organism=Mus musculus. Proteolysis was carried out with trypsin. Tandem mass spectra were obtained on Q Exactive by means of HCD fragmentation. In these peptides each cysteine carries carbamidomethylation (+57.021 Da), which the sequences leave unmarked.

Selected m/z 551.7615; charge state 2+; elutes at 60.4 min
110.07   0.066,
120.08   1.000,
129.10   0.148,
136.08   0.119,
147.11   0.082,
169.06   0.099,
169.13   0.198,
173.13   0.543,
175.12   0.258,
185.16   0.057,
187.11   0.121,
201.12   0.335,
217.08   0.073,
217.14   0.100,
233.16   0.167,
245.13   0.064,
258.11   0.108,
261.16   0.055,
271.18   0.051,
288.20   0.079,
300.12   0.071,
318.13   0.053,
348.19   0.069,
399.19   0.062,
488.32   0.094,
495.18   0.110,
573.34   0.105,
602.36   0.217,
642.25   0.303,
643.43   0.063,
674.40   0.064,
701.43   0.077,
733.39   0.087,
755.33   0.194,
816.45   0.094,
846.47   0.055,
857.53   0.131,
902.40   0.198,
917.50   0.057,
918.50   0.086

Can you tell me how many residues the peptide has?
It has 8 residues.

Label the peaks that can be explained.
mz,ion
120.08,immonium F
173.13,a2
175.12,y1
201.12,b2
233.16,internal LF-CO
261.16,internal LF
318.13,y2-NH3
348.19,b3
495.18,y3
642.25,y4
755.33,y5
902.40,y6

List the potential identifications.
1) SLFLFCCR, probability 99%
Probable second peptide in the scan: VSETVAFTDVNSILR (3+), giving b2 187.11, y2 288.20, y4 488.32, y5 602.36, y6 701.43, y7 816.45, y8 917.50